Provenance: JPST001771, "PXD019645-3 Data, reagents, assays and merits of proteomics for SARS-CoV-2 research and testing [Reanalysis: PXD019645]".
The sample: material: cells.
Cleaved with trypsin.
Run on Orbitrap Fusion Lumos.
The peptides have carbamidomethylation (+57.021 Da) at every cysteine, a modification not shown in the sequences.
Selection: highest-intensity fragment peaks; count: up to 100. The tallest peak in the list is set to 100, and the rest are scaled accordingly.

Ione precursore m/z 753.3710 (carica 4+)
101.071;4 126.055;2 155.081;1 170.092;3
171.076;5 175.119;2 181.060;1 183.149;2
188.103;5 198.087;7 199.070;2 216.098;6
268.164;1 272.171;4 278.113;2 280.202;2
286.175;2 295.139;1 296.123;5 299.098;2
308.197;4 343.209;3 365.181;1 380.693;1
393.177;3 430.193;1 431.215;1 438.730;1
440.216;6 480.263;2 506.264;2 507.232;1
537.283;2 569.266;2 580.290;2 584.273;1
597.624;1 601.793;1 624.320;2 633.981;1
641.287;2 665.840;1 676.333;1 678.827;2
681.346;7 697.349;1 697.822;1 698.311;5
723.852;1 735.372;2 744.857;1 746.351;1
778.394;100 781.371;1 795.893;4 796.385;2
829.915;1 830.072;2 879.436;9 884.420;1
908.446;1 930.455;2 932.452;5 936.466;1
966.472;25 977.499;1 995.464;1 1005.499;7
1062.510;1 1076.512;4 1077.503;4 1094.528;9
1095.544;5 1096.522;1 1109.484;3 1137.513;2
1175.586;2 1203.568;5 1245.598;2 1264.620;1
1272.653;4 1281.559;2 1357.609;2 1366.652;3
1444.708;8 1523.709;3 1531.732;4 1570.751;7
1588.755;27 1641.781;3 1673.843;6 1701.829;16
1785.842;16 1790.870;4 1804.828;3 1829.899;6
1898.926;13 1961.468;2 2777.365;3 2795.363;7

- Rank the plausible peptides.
  QSPPLPGREEEPGLGDSGIQSTPGSGHAPR [very high]

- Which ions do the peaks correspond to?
  y1 (175.12); y2 (272.17); y3 (343.21); y4 (480.26); y5 (537.28); y6 (624.32); y7 (681.35); y8 (778.39); y9 (879.44); y10 (966.47); y11 (1094.53); y13 (1264.62); y14²⁺ (676.33); y16 (1523.71); y19 (1790.87); y19³⁺ (597.62); y25³⁺ (830.07); y28 (2795.36); y28³⁺ (932.45); b2 (216.10); y8-H2O²⁺ (380.69); y9-H2O²⁺ (431.22); y11-H2O (1076.51); y11-NH3 (1077.50); y28-H2O (2777.37); b2-H2O (198.09); b2-NH3 (199.07); b3-H2O (295.14); b3-NH3 (296.12); b4-NH3 (393.18); b5-NH3 (506.26); b11-NH3 (1203.57); b11-H2O²⁺ (601.79); b13-H2O²⁺ (678.83); b14-H2O²⁺ (735.37); b16-H2O (1641.78); b18-H2O (1785.84); b19-H2O (1898.93); a1 (101.07); a2 (188.10); internal-PG (155.08); internal-LPG (268.16); internal-PPL (308.20); internal-PGSGHA (507.23); internal-PGREE (569.27); internal-PGREEE (698.31)